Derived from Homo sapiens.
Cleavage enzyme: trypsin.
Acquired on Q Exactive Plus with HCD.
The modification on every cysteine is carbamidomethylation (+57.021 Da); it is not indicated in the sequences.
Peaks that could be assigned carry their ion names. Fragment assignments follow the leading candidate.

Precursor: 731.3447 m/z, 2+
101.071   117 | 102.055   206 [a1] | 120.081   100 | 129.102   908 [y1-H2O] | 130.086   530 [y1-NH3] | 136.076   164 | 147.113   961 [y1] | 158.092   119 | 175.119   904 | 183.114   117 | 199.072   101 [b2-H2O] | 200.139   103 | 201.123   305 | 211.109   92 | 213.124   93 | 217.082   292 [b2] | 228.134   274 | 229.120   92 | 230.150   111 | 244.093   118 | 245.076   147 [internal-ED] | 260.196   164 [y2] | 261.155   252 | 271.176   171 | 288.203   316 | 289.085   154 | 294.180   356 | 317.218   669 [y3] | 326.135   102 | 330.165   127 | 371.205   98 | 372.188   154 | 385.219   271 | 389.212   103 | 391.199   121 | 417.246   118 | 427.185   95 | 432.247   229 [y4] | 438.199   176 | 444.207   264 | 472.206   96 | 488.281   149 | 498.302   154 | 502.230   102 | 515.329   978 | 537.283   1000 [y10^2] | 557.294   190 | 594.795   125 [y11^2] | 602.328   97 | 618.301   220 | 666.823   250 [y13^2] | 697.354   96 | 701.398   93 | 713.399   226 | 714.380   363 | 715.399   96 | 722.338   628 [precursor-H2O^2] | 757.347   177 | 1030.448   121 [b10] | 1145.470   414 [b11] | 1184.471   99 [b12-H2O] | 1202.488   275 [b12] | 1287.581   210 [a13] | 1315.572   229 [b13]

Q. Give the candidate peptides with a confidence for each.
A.
#1 ESGN[+0.9840]GRELGEDGLK: 0.98

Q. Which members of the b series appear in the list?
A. b2, b10, b11, b12 and b13.